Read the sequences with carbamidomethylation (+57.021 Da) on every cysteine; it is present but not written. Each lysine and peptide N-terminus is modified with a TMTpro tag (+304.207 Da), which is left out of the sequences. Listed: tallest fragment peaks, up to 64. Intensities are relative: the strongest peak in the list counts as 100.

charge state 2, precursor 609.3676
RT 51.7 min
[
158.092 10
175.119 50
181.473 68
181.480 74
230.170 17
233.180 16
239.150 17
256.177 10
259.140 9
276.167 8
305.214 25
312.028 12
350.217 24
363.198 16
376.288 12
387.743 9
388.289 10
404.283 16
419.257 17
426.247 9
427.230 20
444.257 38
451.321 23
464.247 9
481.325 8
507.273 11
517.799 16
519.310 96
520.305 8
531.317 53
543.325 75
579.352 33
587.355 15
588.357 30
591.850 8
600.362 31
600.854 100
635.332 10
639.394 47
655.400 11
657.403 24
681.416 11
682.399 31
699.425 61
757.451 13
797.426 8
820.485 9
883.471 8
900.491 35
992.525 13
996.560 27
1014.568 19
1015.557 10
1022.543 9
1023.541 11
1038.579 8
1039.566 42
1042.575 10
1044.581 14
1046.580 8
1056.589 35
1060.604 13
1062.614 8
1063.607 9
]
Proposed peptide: VDVRPATR
P(correct): 0.99
Other candidates: none in contention
PTMs: only the fixed ones
Theoretical neutral mass: 1216.7213 Da
Precursor error: -0.5 ppm
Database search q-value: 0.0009
Neutral mass: 1216.721 Da
Order not shown by the fragments: P5-A6
Explained peaks:
158.092	y1-NH3
175.119	y1
259.140	y2-NH3
276.167	y2
305.214	tag ion
350.217	y6(2+)
376.288	a1
387.743	b4(2+)
404.283	b1
426.247	y4-H2O
427.230	y4-NH3
444.257	y4
519.310	b2
600.362	y5
600.854	precursor-NH3(2+)
681.416	y6-H2O
682.399	y6-NH3
699.425	y6
757.451	b4-NH3
797.426	y7-NH3

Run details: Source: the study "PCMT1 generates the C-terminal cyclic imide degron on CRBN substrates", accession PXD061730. Species listed for the study: Homo sapiens and Mus musculus. Proteolytic enzyme: trypsin. Acquired on Orbitrap Eclipse with HCD.